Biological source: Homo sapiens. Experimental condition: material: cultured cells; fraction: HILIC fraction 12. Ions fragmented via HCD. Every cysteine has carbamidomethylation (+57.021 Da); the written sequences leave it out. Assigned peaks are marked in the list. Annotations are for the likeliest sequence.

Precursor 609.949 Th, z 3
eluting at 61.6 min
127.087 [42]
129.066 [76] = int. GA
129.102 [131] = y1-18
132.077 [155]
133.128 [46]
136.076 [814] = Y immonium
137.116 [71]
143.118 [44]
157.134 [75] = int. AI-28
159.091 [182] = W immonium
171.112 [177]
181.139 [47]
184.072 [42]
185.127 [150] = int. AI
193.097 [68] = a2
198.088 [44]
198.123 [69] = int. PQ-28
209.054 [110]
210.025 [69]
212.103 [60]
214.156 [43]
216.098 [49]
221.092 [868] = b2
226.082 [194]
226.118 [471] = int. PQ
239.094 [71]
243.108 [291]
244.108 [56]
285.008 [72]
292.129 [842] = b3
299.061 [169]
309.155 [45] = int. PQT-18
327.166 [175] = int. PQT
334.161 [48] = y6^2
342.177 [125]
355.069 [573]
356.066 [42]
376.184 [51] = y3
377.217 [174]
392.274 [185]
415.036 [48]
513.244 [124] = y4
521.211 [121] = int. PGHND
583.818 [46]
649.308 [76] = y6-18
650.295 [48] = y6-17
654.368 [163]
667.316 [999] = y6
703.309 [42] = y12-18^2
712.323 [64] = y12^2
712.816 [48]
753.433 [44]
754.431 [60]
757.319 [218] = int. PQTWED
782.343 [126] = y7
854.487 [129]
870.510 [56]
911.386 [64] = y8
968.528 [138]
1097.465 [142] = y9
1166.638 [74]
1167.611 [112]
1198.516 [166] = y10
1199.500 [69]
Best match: YGAIPQTWEDPGHNDK (prob. 0.99)
Modifications: none; Molecular formula: C81H114N22O27; Calculated mass: 1826.8224 Da; Intensity explained: 61%; Protein: Inorganic pyrophosphatase (PPA1, Q15181); Residues: 94-109; Observed mass: 1826.825 Da